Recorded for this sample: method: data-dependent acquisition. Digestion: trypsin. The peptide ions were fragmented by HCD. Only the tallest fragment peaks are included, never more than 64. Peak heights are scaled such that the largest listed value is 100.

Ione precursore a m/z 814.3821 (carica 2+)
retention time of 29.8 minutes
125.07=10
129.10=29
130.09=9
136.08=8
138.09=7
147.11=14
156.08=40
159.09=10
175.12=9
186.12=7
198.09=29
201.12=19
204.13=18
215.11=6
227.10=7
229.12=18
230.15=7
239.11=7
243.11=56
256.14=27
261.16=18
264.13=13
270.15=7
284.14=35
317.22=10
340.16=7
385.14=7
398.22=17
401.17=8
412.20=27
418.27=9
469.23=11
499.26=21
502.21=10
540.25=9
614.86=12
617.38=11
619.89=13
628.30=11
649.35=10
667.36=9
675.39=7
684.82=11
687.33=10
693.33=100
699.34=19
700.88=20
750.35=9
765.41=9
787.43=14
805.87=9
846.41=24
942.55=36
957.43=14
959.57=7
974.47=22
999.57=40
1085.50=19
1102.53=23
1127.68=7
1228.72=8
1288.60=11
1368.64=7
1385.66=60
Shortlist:
1. [Carbamidomethyl]-ANPWQQFAETHNK, probability 85%
PTMs: carbamidomethylation on the N-terminus
Chemical formula: C72H102N22O22
Precursor mass error: -2.6 ppm
Matched intensity: 56%
Backbone bonds with an ion: 12 of 12
Precursor neutral mass: 1626.750 Da
Explained peaks: y1-H2O 129.10; y1-NH3 130.09; y1 147.11; W immonium 159.09; a2 215.11; internal TH 239.11; b2 243.11; internal PW-CO 256.14; y2 261.16; internal PW 284.14; b3 340.16; y3 398.22; internal PWQ 412.20; y4 499.26; internal PWQQ 540.25; y5 628.30; y11-NH3²⁺ 684.82; y11²⁺ 693.33; y6 699.34; y12²⁺ 750.35; parent-NH3²⁺ 805.87; y7 846.41; y8 974.47; y9-NH3 1085.50; y9 1102.53; y10 1288.60; y11 1385.66